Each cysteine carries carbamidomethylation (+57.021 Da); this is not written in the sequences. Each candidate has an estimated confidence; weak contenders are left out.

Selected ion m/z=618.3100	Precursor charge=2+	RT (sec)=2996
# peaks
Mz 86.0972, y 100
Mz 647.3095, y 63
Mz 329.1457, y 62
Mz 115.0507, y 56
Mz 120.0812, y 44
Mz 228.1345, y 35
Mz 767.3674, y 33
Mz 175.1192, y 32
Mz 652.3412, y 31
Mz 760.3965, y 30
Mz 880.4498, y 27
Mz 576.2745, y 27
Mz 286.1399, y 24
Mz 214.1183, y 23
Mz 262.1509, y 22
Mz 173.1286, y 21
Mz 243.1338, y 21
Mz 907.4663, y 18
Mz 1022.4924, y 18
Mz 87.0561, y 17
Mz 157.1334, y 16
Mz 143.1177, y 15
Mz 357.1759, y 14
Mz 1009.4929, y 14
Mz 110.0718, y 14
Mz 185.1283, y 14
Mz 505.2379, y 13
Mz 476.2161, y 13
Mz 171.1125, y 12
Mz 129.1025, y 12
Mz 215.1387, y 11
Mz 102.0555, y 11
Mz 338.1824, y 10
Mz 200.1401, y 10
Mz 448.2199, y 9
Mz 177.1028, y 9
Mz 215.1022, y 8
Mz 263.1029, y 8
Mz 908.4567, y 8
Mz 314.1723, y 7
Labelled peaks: imm L/I 86.0972, y6 647.3095, b3 329.1457, b1 115.0507, imm F 120.0812, y1 175.1192, y7 760.3965, y5 576.2745, b2 214.1183, y2 262.1509, y8 907.4663, y9 1022.4924, a1 87.0561, int. LA-28 157.1334, int. LA 185.1283, y4 505.2379, b4 476.2161, imm E 102.0555, a4 448.2199, int. VD 215.1022, int. DF 263.1029
Likeliest peptide: [Carbamyl]-AVDFLAANESR
Confidence in the match: probable
Competing matches: n/a
Modifications: carbamylation on the N-terminus
Precursor mass error: +9.1 ppm
Matched intensity: 65%
Bonds covered: 9 of 10
Protein: Inner nuclear membrane protein Man1 (LEMD3, Q9Y2U8)
Protein positions: 719-729
Neutral mass: 1234.605 Da

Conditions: This sample is of Homo sapiens origin. Conditions of this sample: material: lung tissue; clinical group: lung squamous cell carcinoma tumor; method: label-free LC-MS/MS, Q Exactive, basic reversed-phase fractionation; fraction: bRPLC fraction 11. The sample was digested using trypsin. Fragmentation technique: HCD.